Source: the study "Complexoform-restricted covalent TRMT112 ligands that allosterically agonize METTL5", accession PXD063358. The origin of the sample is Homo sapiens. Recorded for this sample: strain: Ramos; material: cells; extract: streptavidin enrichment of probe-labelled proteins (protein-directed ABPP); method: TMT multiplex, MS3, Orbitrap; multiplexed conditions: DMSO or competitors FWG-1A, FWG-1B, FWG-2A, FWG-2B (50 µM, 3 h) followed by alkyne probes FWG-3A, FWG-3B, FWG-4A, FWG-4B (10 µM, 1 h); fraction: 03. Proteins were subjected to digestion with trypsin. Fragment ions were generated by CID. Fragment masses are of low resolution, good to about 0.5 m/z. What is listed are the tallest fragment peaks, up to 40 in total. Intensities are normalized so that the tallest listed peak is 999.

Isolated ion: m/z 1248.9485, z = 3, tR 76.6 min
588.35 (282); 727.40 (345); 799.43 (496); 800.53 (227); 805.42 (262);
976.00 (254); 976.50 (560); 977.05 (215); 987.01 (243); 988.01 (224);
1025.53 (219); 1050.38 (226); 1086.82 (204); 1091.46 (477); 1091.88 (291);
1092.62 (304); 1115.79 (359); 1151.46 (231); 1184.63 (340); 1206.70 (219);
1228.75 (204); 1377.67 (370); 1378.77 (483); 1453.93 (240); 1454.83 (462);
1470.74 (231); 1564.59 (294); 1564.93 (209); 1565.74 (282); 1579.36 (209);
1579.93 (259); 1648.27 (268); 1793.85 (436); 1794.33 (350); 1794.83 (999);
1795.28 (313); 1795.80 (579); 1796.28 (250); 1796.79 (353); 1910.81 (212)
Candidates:
#1 (+304.21)-EIEESK(+304.21)EPGVEDTEWSNTQTEEAIQTR at M+1 - 0.15
#2 (+304.21)-EIEESK(+304.21)EPGVEDTEWSN(+0.98)TQTEEAIQTR - 0.10
#3 (+304.21)-EIEESK(+304.21)EPGVEDTEWSNTQ(+0.98)TEEAIQTR - 0.10
Measured neutral mass: 3743.824 Da (M+1 peak)
Matched peaks (top candidate): 588.35 y5; 727.40 b7^2; 805.42 b4; 976.50 b12^2; 1091.46 b14^2; 1377.67 y12; 1453.93 b7; 1579.93 a9; 1793.85 y15